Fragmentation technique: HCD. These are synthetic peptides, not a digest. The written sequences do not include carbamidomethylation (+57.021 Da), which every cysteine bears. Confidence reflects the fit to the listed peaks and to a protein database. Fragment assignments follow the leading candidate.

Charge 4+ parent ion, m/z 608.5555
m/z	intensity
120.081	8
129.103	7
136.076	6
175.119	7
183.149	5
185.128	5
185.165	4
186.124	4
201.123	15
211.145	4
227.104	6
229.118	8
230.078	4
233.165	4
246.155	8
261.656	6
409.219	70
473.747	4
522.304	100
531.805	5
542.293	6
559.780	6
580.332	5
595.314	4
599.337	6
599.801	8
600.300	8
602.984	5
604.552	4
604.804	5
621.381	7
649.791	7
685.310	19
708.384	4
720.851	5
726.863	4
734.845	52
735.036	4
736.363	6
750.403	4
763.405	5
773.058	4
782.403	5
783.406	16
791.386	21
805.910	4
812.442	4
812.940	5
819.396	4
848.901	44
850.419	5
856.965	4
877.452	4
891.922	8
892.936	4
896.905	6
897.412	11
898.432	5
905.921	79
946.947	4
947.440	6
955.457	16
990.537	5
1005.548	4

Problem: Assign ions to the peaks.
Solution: 175.119: y1, 246.155: y2, 409.219: y3, 522.304: y4, 261.656: y4++, 531.805: y9++, 735.036: y19+++, 229.118: b2, 649.791: b11++, 685.310: b12++, 734.845: b13++, 791.386: b14++, 848.901: b15++, 905.921: b16++, 955.457: b17++, 897.412: b16-NH3++, 946.947: b17-NH3++, 201.123: a2, 185.128: internal IA, 230.078: internal DN, 120.081: Imm-F, 136.076: Imm-Y, 947.440: b17-NH3++ isotope

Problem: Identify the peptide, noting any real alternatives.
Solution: DIADRFNVDHDAVLDNVLYAR 99%

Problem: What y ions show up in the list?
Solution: y1, y2, y3, y4, y9 and y19.

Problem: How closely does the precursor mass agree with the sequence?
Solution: The computed m/z is 608.5555; the error is therefore 0.0 ppm.